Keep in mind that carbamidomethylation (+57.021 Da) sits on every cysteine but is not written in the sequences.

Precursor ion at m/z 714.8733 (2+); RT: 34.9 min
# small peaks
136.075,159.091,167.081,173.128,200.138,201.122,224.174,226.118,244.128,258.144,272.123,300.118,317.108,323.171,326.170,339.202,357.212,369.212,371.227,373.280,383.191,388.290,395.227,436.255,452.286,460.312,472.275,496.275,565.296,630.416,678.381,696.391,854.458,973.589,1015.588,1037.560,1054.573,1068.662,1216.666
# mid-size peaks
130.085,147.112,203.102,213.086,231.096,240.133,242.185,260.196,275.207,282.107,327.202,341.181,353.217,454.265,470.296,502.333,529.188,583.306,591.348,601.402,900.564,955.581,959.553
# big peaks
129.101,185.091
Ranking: {"(+26.02)-DASNDWLVNLKK": "85%"}
Modified residues: an acetaldehyde adduct on the N-terminus
Intensity explained: 48%
Bond coverage: 9 of 11
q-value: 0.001
Protein: Nitroreductase (Fjoh_4487, A5FBD8)
Protein positions: 186-197
Protein's organism: Flavobacterium johnsoniae
Peak labels: 129.101 y1-H2O; 130.085 y1-NH3; 147.112 y1; 159.091 immonium W; 185.091 a2; 213.086 b2; 272.123 a3; 275.207 y2; 282.107 b3-H2O; 300.118 b3; 317.108 int SND; 327.202 int LVN; 388.290 y3; 502.333 y4; 529.188 b5; 601.402 y5; 900.564 y7; 1015.588 y8; 1216.666 y10

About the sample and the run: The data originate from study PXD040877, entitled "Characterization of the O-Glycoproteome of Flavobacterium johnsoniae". Taxonomy: Flavobacterium johnsoniae UW101. Recorded for this sample: strain: UW101; material: soluble fraction; extract: SDS-PAGE gel bands, trypsin digest. The peptides come from proteins digested with trypsin. Data were collected on Orbitrap Fusion Lumos.